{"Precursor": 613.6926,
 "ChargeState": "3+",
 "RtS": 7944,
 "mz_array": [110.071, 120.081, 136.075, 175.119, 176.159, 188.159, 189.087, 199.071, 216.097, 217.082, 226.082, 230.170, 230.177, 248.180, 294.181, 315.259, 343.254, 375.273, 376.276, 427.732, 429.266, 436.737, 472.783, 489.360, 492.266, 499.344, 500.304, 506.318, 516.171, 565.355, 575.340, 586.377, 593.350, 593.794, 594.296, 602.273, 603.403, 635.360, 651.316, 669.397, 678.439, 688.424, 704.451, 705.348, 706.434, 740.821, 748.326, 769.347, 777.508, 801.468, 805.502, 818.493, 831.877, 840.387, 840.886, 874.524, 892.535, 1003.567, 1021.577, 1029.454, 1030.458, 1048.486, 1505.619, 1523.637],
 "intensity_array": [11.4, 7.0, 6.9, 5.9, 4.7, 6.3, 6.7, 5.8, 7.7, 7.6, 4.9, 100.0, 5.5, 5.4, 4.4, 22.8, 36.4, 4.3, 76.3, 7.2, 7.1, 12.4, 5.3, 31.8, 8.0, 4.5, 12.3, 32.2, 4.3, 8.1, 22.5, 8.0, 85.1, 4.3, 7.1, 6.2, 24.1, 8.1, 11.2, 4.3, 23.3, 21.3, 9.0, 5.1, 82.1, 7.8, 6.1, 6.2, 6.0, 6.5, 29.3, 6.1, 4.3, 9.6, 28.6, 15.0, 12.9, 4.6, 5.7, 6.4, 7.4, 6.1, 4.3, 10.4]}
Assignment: [+229.1629]-IYSLVSENTNLK[+229.1629]
Probability: 99%
Lower-ranked matches: n/a
Mass error: +0.3 ppm; Explained intensity: 73%; Cleavages seen: 11 of 11; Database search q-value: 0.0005; Precursor neutral mass: 1838.056 Da; Order not shown by the fragments: none
Peak identities: 376.276 y1, 489.360 y2, 603.403 y3, 704.451 y4, 818.493 y5, 343.254 b1, 506.318 b2, 593.350 b3, 706.434 b4, 805.502 b5, 892.535 b6, 1021.577 b7, 586.377 y3-NH3, 801.468 y5-NH3, 575.340 b3-H2O, 688.424 b4-H2O, 874.524 b6-H2O, 1003.567 b7-H2O, 315.259 a1, 565.355 a3, 678.439 a4, 777.508 a5, 189.087 int. SE-CO, 199.071 int. SE-H2O, 216.097 int. NT, 217.082 int. SE, 136.075 Y immonium, 230.170 cleaved tag

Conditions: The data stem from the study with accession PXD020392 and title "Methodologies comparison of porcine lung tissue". The sample analysed here came from Sus scrofa domesticus. Lung proteins extracted by boiling in SDS/NP-40 lysis buffer, BCA and in-gel quantitation, TMT 11-plex labelling, peptide fractionation, Orbitrap LC-MS with MS2, SPS-MS3 or RTS-MS3 acquisition. Recorded for this sample: material: lung tissue; tmt mix: control and hydrogen sulfide inhalation lung samples; fraction: fraction 4. The proteins underwent trypsin digestion. Setup: Orbitrap Fusion Lumos, HCD.